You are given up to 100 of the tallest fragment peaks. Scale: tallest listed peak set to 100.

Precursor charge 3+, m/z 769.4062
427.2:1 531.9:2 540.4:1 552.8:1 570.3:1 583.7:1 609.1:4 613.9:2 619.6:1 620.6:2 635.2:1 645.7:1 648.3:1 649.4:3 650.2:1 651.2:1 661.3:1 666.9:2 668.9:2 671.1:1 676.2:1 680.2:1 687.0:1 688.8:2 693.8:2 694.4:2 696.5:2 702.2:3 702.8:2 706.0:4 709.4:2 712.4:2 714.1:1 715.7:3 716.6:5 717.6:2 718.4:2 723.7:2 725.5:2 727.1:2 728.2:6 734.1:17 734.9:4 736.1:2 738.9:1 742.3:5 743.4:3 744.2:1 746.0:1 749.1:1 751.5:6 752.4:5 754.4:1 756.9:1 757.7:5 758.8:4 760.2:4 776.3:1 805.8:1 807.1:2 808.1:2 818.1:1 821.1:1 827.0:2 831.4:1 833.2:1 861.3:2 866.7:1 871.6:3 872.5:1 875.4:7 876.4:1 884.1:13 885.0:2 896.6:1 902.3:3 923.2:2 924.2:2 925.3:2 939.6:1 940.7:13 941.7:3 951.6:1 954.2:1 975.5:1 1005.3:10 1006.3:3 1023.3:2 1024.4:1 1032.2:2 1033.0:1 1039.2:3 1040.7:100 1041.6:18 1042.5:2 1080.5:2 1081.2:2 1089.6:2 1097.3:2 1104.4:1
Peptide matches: {"LIAELNEILAHDVVDEAGAWK": 0.99}
Mods: none
Mass error: +0.6 ppm
Neutral mass: 2305.197 Da
Order taken from the database: N6-I8, A10-H11, D12-V13, V14-K21
Annotation: {"649.4": "y12++", "706.0": "y13++", "716.6": "b13++", "875.4": "y8", "876.4": "y8 M+1", "884.1": "y16++", "940.7": "y17++", "1005.3": "y18++", "1040.7": "y19++", "1089.6": "y10"}

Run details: Enzyme: trypsin. Peptides were fragmented with CID. Fragment tolerance: 0.5 m/z.